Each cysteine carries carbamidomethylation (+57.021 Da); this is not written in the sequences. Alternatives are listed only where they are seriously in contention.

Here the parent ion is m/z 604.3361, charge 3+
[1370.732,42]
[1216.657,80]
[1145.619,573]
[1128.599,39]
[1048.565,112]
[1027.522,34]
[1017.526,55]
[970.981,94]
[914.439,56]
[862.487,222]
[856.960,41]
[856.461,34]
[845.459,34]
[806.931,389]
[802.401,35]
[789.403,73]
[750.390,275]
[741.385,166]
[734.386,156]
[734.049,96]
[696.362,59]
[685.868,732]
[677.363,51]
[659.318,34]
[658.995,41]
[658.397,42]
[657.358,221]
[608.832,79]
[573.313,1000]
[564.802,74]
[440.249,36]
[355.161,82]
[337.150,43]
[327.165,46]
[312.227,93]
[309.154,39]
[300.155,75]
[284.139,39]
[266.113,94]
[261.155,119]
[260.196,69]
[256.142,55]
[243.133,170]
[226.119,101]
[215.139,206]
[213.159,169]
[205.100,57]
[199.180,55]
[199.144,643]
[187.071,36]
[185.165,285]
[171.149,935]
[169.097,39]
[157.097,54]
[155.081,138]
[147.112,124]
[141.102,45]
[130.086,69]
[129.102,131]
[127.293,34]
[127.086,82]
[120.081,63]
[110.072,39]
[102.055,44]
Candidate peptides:
1. VVLEGPAPWGFRLQGGK: confident
Elemental formula: C85H131N23O21 | Calculated mass: 1809.9890 Da | Share of listed intensity explained: 85% | Cleavages seen: 12 of 16 | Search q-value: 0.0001 | Source protein: PDZ and LIM domain protein 7 (PDLIM7, Q9NR12) | Organism: Homo sapiens | Measured neutral mass: 1809.986 Da
Ions assigned:
- 102.055: E immonium
- 120.081: F immonium
- 127.086: int. GP-CO
- 129.102: y1-H2O
- 130.086: y1-NH3
- 141.102: int. PA-CO
- 147.112: y1
- 155.081: int. GP
- 169.097: int. PA
- 171.149: a2
- 185.165: int. VL-CO
- 187.071: int. EG
- 199.144: b2
- 213.159: int. VL
- 215.139: int. LE-CO
- 226.119: int. GPA
- 243.133: int. LE
- 256.142: int. PW-CO
- 261.155: y3
- 284.139: int. PW
- 300.155: int. LEG
- 312.227: b3
- 355.161: int. EGPA
- 564.802: y10-NH3++
- 573.313: y10++
- 608.832: y11++
- 657.358: y12++
- 658.397: y6
- 685.868: y13++
- 741.385: y14-H2O++
- 750.390: y14++
- 806.931: y15++
- 845.459: y8-NH3
- 856.461: y16++
- 856.960: y16++ 13C
- 862.487: y8
- 1048.565: y9
- 1128.599: y10-NH3
- 1145.619: y10
- 1216.657: y11
- 1370.732: y13

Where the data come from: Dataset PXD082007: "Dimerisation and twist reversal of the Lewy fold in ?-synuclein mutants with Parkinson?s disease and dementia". This one is from Homo sapiens. Sample conditions: material: brain; extract: sarkosyl-insoluble fraction; method: label-free LC-MS/MS, Q Exactive Plus. The digesting enzyme was trypsin. Fragmentation by HCD.